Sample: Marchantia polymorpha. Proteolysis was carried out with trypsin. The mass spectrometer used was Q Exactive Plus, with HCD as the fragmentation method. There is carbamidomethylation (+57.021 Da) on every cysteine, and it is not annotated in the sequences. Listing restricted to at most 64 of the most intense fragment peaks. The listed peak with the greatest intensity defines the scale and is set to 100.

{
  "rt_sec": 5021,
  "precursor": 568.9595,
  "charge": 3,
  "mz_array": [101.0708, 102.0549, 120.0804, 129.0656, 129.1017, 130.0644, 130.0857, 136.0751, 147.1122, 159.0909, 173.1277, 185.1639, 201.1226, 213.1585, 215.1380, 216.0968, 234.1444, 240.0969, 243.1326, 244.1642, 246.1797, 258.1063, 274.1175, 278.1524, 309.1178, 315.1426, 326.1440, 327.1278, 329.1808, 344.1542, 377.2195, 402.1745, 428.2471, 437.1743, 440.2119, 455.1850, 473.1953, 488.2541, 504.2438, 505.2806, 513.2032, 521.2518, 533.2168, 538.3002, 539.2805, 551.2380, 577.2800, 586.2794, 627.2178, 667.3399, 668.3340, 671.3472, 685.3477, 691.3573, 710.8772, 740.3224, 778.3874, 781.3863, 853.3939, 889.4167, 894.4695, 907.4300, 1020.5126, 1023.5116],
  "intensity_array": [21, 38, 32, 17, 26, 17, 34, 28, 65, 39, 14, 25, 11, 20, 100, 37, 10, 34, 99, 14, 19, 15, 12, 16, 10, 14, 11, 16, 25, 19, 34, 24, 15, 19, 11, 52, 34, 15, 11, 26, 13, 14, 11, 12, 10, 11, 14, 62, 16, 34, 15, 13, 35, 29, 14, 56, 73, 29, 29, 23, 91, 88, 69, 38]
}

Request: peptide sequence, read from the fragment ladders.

The precursor m/z of 568.9595 at charge 3+ translates to a neutral mass of 1703.857 Da.

y-ion series, C-terminus onward, starting at 19.018 (water plus a proton):
y1 147.1122: +128.0944 = K
y2 246.1797: +99.0675 = V
y3 377.2195: +131.0398 = M
y4 505.2806: +128.0611 = Q
y5 691.3573: +186.0767 = W
y6 778.3874: +87.0301 = S
y7 907.4300: +129.0426 = E
y8 1020.5126: +113.0826 = L/I
From the last y ion to the intact peptide (MH+): 684.35 = an unresolved gap

Stepping through the b ions from the N-terminus, beginning from a proton (1.007):
b2 258.1063: +257.0990 = perhaps A + W, or C(+57.02) + P, or E + Q (order unknown)
b4 473.1953: +215.0890 = perhaps N + T, or Q + S (order unknown)
b5 586.2794: +113.0841 = L/I
b6 685.3477: +99.0683 = V

Partial sequence: [257.0990][215.0890]LVLESWQMVK. L = Leu or Ile.

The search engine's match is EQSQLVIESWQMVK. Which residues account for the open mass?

EQ weighs 257.101, for the gap of 257.0990.
SQ weighs 215.091, for the gap of 215.0890.
The whole peptide comes to 1703.855 Da, against 1703.857 measured.

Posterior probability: 0.99
Peak identities: y1 = 147.1122 | y2 = 246.1797 | y3 = 377.2195 | y4 = 505.2806 | y5 = 691.3573 | y6 = 778.3874 | y7 = 907.4300 | y8 = 1020.5126 | b2 = 258.1063 | b4 = 473.1953 | b5 = 586.2794 | b6 = 685.3477 | y1-H2O = 129.1017 | y1-NH3 = 130.0857 | y4-NH3 = 488.2541 | y7-H2O = 889.4167 | b2-H2O = 240.0969 | b3-H2O = 327.1278 | b4-H2O = 455.1850 | b6-H2O = 667.3399 | a1 = 102.0549 | internal LV-CO = 185.1639 | internal LV = 213.1585 | internal IE-CO = 215.1380 | internal QS = 216.0968 | internal IE = 243.1326 | internal SW = 274.1175 | internal WQ = 315.1426 | internal QSQ-H2O = 326.1440 | internal SQL = 329.1808 | internal QSQ = 344.1542 | internal SWQ = 402.1745 | internal SQLV = 428.2471 | internal SWQM = 533.2168 | imm Q = 101.0708 | imm W = 159.0909